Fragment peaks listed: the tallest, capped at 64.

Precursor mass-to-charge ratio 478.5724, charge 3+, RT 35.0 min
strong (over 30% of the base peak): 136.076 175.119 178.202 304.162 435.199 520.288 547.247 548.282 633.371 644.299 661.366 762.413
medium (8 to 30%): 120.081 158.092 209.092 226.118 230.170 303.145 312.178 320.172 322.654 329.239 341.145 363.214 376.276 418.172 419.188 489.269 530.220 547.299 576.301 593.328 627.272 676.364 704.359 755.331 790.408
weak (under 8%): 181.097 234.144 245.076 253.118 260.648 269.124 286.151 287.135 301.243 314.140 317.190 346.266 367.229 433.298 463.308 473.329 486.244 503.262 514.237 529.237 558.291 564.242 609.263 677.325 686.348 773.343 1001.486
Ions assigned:
immonium Y: 136.076
y1-NH3: 158.092
y1: 175.119
internal PQ: 226.118
internal DE: 245.076
y2-H2O: 286.151
y2-NH3: 287.135
b2-NH3: 303.145
y2: 304.162
y5-NH3++: 314.140
b2: 320.172
y5++: 322.654
internal PQD: 341.145
b3-NH3: 418.172
y3: 419.188
b3: 435.199
a4: 520.288
y4-H2O: 529.237
y4-NH3: 530.220
y4: 547.247
b4: 548.282
y5-NH3: 627.272
a5: 633.371
y5: 644.299
b5: 661.366
y6-H2O: 755.331
a6: 762.413
y6: 773.343
b6: 790.408
ID: YRDILEPQDER, confident, 99%
Chemical formula: C61H96N18O22; Monoisotopic mass: 1432.6947 Da; Error: +0.5 ppm; Matched intensity: 70%; Organism: Mus musculus; Neutral mass: 1432.695 Da

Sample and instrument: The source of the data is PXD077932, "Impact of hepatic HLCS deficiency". Biological source: Mus musculus. Sample details: run type: fraction series; material: liver; genotype: Hlcs floxed; time: 24 h fasted; tmt mix: eGFP-injected control and iCre-injected Hlcs liver knockout; fraction: 21. Proteins were subjected to digestion with trypsin. MS/MS on Orbitrap Fusion Lumos, fragmentation by HCD.